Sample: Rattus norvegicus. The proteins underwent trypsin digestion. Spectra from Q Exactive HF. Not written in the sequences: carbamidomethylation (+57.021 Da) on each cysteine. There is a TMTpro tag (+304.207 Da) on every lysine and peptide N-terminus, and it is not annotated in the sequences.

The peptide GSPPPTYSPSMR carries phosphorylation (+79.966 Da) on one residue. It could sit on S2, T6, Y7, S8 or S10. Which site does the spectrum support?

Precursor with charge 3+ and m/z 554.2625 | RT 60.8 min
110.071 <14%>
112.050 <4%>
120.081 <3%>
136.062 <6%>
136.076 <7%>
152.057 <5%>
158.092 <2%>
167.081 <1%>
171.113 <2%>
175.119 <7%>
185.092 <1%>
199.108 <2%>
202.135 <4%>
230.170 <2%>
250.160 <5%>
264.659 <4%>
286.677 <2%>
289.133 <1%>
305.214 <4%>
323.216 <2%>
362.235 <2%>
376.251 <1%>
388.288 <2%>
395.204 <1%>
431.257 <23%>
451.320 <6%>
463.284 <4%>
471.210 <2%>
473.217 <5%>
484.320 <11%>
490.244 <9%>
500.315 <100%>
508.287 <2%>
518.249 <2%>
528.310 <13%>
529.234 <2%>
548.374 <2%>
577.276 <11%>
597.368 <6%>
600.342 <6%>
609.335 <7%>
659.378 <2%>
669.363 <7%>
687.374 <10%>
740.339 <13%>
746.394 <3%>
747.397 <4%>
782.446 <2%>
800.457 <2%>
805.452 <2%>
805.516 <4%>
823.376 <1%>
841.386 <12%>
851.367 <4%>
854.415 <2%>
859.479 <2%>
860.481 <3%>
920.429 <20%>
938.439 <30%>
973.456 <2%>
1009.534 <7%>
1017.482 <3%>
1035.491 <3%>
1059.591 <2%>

The site of modification is S2; the peptide is GS(ph)PPPTYSPSMR. A modification at S2 accounts for y7 at 841.386, y8 at 938.439 and y9 at 1035.491, whereas one at T6 does not. Localization to S2 is in line with y6 at 740.339, y7 at 841.386 and y8 at 938.439; localization to Y7 is not. When tested against y6 at 740.339, y7 at 841.386 and y8 at 938.439, the placement at S2 holds and the placement at S8 does not.

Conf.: 99%
Peak labels: 938.439: y8; 431.257: b2-H3PO4; 920.429: y8-H2O; 740.339: y6; 528.310: b3-H3PO4; 841.386: y7; 577.276: y5; 490.244: y4; 136.076: imm(Y); 175.119: y1; 473.217: y4-NH3; 305.214: intact tag; 1017.482: y9-H2O; 1035.491: y9; 362.235: b1; 518.249: y9 2+; 529.234: b2; 158.092: y1-NH3; 289.133: y2-NH3; 823.376: y7-H2O